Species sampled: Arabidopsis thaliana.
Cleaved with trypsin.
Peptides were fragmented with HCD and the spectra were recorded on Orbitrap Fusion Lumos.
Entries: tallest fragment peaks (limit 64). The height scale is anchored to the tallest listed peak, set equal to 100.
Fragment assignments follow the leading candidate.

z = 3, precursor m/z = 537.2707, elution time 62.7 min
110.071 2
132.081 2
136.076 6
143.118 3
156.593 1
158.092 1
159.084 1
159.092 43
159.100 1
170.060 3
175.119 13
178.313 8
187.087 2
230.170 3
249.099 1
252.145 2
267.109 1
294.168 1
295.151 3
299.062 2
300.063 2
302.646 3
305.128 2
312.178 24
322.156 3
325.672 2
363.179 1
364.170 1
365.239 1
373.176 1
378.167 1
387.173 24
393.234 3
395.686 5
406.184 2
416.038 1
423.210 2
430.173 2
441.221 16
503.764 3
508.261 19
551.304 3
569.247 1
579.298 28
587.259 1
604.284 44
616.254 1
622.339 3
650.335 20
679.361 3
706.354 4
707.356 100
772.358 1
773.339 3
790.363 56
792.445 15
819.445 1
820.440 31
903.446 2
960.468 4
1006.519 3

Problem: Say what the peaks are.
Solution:
175.12	y1
312.18	y2
156.59	y2²⁺
441.22	y3
604.28	y4
302.65	y4²⁺
790.36	y5
395.69	y5²⁺
903.45	y6
960.47	y7
393.23	b1
508.26	b2
579.30	b3
650.34	b4
707.36	b5
820.44	b6
1006.52	b7
158.09	y1-NH3
294.17	y2-H2O
295.15	y2-NH3
423.21	y3-H2O
587.26	y4-NH3
772.36	y5-H2O
773.34	y5-NH3
387.17	y5-NH3²⁺
365.24	a1
551.30	a3
622.34	a4
679.36	a5
792.45	a6
249.10	EH-H2O internal
267.11	EH internal
430.17	YEH internal
616.25	WYEH internal
110.07	Imm-H
136.08	Imm-Y
159.09	Imm-W
230.17	whole tag

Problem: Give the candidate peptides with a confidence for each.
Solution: [TMT6plex]-YDAAGIWYEHR
Match probability: 99%
Other candidates: none

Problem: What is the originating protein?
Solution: Cytosolic isocitrate dehydrogenase [NADP] (CICDH, Q9SRZ6), residues 239 to 249.